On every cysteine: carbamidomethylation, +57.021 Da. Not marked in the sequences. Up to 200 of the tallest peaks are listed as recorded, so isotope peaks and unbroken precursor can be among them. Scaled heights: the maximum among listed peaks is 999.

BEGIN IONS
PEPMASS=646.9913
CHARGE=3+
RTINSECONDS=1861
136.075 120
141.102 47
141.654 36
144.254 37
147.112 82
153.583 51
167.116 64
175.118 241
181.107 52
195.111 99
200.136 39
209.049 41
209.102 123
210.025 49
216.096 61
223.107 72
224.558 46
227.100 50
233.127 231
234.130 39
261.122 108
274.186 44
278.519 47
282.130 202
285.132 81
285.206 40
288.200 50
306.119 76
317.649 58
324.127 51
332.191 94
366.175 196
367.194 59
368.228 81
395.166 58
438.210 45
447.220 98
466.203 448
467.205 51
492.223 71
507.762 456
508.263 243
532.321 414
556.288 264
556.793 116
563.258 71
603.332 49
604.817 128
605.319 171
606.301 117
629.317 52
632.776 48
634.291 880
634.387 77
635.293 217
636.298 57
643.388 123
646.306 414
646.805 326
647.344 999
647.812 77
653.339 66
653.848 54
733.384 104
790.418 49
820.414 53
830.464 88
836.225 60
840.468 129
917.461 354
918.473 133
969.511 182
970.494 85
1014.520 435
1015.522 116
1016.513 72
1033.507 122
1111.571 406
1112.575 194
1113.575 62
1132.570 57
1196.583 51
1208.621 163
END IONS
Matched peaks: internal PP-CO = 167.116; y1 = 175.118; a2 = 181.107; internal PP = 195.111; b2 = 209.102; b6^2 = 282.130; b3-H2O = 306.119; b7^2 = 317.649; b3 = 324.127; b8^2 = 366.175; y7^2 = 367.194; b4 = 395.166; a5 = 438.210; b5 = 466.203; b5 13C = 467.205; y10^2 = 507.762; y10^2 13C = 508.263; y11^2 = 556.288; y11^2 13C = 556.793; b6 = 563.258; y12^2 = 604.817; y12^2 13C = 605.319; a7 = 606.301; b7 = 634.291; b7 13C = 635.293; b7 13C2 = 636.298; y13^2 = 653.339; y7 = 733.384; y8 = 820.414; y9 = 917.461; y9 13C = 918.473; y10 = 1014.520; y10 13C = 1015.522; y11 = 1111.571; y11 13C = 1112.575; y11 13C2 = 1113.575; y12 = 1208.621
First choice: HADAAPAPPPPPSPSTTATR
Match probability: 99%
Close rivals: none close
PTMs: none
Chemical formula: C84H131N25O28
Matched intensity: 56%
Bonds covered: 13 of 19
Precursor neutral mass: 1937.952 Da

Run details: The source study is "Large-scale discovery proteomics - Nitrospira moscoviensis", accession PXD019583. Organism: Nitrospira moscoviensis. Sample conditions: run type: fraction series; strain: M-1; genome: NZ_CP011801.1; material: cells; medium: NOB mineral salts medium with nitrite; setting: membrane bioreactor, steady state; extract: soluble protein fraction, high pH reversed-phase fractionated; fraction: high pH fraction 3. Digest: trypsin. The mass spectrometer was Q Exactive.